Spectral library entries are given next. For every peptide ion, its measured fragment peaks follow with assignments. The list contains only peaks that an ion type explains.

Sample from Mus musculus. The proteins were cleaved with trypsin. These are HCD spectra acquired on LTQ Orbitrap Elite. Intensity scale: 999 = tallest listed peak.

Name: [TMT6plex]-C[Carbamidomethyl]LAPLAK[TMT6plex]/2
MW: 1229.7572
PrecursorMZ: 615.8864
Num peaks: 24
183.149 37 int(PL-CO)
211.145 36 int(PL)
230.171 726 whole tag
282.182 56 int(LAP)
329.229 13 y4++
353.218 14 int(APLA)
362.207 366 a1
376.276 326 y1
390.202 850 b1
447.314 336 y2
475.291 257 a2
503.284 606 b2
546.329 135 a3
560.398 91 y3
574.323 724 b3
639.441 21 y4-H2O
657.451 999 y4
671.377 55 b4
728.489 313 y5
756.466 65 a5
784.461 138 b5
827.500 21 a6
841.573 132 y6
855.497 82 b6
Chance of being right: 0.99

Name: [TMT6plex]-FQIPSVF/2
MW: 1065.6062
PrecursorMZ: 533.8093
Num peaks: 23
120.081 237 Imm-F
157.097 43 int(PS-CO)
159.113 20 int(SV-CO)
166.086 176 y1
167.082 122 int(PS-H2O)
185.092 77 int(PS)
187.109 15 int(SV)
230.171 107 whole tag
265.155 37 y2
266.151 39 int(PSV-H2O)
284.160 17 int(PSV)
349.243 62 a1
377.238 218 b1
449.235 22 y4
477.303 96 a2
505.298 999 b2
590.387 214 a3
601.354 14 b3-NH3
618.382 525 b3
715.436 34 b4
774.467 76 a5
784.455 232 b5-H2O
802.469 141 b5
Chance of being right: 0.99

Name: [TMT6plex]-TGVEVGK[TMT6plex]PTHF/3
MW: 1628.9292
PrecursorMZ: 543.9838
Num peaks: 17
102.055 63 Imm-E
110.071 999 Imm-H
120.081 98 Imm-F
230.170 581 whole tag
303.145 261 y2
331.218 72 b1
388.238 129 b2
459.314 79 a3
487.307 257 b3
501.246 75 y4
514.351 62 int(VGK[TMT6plex])
565.353 557 b7++
616.351 388 b4
655.397 103 b9-H2O++
664.401 151 b9++
715.415 76 b5
772.438 86 b6
Chance of being right: 0.99

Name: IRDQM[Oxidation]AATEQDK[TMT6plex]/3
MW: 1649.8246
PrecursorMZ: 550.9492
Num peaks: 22
203.103 166 int(TE-CO)
230.171 431 whole tag
231.097 146 int(TE)
253.166 184 b2-NH3
301.178 123 y3-H2O++
330.660 317 b5++
376.275 999 y1
385.220 160 b3
491.303 899 y2
513.277 398 b4
602.337 334 y3-NH3
619.361 670 y3
660.317 293 b5
667.351 195 b6-CH4SO
703.357 208 a6
730.399 95 y4-H2O
731.358 244 b6
738.394 164 b7-CH4SO
748.410 182 y4
802.390 140 b7
849.456 204 y5
885.413 87 b8-H2O
Chance of being right: 0.99

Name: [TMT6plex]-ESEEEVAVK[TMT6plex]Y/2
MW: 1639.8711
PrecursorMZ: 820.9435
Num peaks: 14
230.171 999 whole tag
331.217 108 a1
359.214 102 b1
446.250 90 b2
539.339 177 y2
575.277 100 b3
638.404 68 y3
704.332 164 b4
709.449 98 y4
805.379 124 a5
833.373 398 b5
932.446 213 b6
1003.472 197 b7
1102.540 118 b8
Chance of being right: 0.99